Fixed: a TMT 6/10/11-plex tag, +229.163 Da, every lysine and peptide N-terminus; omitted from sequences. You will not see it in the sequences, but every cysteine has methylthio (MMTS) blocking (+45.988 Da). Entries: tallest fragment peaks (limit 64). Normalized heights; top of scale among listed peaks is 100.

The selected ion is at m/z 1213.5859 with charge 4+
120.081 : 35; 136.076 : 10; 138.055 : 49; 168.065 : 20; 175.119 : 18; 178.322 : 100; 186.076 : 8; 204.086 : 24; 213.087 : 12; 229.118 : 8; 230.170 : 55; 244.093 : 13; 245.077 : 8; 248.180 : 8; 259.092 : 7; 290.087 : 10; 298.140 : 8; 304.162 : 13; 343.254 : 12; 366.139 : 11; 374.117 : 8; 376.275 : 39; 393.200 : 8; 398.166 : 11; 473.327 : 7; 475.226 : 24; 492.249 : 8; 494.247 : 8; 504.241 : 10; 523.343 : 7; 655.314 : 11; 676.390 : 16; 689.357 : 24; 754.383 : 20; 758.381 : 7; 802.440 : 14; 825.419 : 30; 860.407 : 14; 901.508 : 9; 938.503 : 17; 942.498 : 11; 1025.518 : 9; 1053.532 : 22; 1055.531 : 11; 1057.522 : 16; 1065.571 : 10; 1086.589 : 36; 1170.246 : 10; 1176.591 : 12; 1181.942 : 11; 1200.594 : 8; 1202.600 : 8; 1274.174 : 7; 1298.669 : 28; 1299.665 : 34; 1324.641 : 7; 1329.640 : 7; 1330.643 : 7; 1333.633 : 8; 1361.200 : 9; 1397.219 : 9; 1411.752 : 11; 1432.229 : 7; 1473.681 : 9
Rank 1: LCYVALDFEQEMATAASSSSLEKS(ph)YELPDGQVITIGNER picked at isotope +2
Certainty: weak
Alternatives: LCYVALDFEQEMATAASSSSLEKSY(ph)ELPDGQVITIGNER picked at isotope +2 - very weak; LCYVALDFEQEMATAAS(ph)SSSLEKSYELPDGQVITIGNER picked at isotope +2 - very weak; LCYVALDFEQEMATAASS(ph)SSLEKSYELPDGQVITIGNER picked at isotope +2 - very weak
The fragments leave the site open.
Neutral mass: 4850.314 Da (M+2 peak)
Peak assignments, assuming the first:
120.081 : 35 = imm F; 136.076 : 10 = imm Y; 138.055 : 49 = ?; 168.065 : 20 = ?; 175.119 : 18 = y(1); 178.322 : 100 = ?; 186.076 : 8 = ?; 204.086 : 24 = ?; 213.087 : 12 = ?; 229.118 : 8 = ?; 230.170 : 55 = whole tag; 244.093 : 13 = ?; 245.077 : 8 = ?; 248.180 : 8 = ?; 259.092 : 7 = ?; 290.087 : 10 = ?; 298.140 : 8 = ?; 304.162 : 13 = y(2); 343.254 : 12 = b(1); 366.139 : 11 = ?; 374.117 : 8 = ?; 376.275 : 39 = ?; 393.200 : 8 = ?; 398.166 : 11 = internal-PDGQ; 473.327 : 7 = ?; 475.226 : 24 = y(4); 492.249 : 8 = b(2); 494.247 : 8 = ?; 504.241 : 10 = ?; 523.343 : 7 = ?; 655.314 : 11 = b(3); 676.390 : 16 = ?; 689.357 : 24 = y(6); 754.383 : 20 = b(4); 758.381 : 7 = ?; 802.440 : 14 = y(7); 825.419 : 30 = b(5); 860.407 : 14 = ?; 901.508 : 9 = y(8); 938.503 : 17 = b(6); 942.498 : 11 = ?; 1025.518 : 9 = ?; 1053.532 : 22 = b(7); 1055.531 : 11 = ?; 1057.522 : 16 = ?; 1065.571 : 10 = y(17)-H3PO4 2+; 1086.589 : 36 = y(10); 1170.246 : 10 = ?; 1176.591 : 12 = ?; 1181.942 : 11 = ?; 1200.594 : 8 = b(8); 1202.600 : 8 = ?; 1274.174 : 7 = ?; 1298.669 : 28 = y(12); 1299.665 : 34 = y(12) isotope; 1324.641 : 7 = ?; 1329.640 : 7 = b(9); 1330.643 : 7 = b(9) isotope; 1333.633 : 8 = ?; 1361.200 : 9 = ?; 1397.219 : 9 = ?; 1411.752 : 11 = y(13); 1432.229 : 7 = ?; 1473.681 : 9 = ?

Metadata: Organism of origin: Mus musculus. Cleaved with trypsin. These spectra were measured on Orbitrap Fusion Lumos.